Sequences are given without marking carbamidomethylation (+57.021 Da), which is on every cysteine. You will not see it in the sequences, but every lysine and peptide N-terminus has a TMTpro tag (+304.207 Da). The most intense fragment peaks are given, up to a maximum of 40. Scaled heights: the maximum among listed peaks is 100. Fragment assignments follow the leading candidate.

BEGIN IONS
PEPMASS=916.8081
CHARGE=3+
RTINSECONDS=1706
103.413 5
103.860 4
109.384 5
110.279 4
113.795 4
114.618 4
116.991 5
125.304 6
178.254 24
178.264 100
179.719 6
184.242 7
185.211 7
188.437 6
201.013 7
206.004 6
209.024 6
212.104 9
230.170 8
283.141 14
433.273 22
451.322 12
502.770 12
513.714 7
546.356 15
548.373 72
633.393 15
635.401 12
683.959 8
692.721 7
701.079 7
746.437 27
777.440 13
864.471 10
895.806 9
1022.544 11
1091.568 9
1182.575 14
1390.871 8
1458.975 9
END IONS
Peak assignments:
- 212.104: internal-PN
- 283.141: internal-PNA
- 433.273: b1
- 451.322: y1
- 546.356: b2
- 548.373: y2
- 633.393: b3
- 635.401: y3
- 746.437: y4-NH3
- 777.440: b5
- 864.471: b6
- 1022.544: b8
- 1182.575: b9
Leading candidate: QISGSSTGCLSSPNASM[+15.9949]QSPK (probable)
Mods: oxidation on M17
Molecular formula: C100[13C]14H192N28[15N]4O41S2
Mass error: +11.3 ppm

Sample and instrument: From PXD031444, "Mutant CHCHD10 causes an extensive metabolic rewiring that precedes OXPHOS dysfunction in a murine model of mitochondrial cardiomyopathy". Sample organism: Mus musculus. Sample conditions: material: heart. Digest: trypsin. Mass spectrometer Orbitrap Fusion Lumos, fragmentation HCD.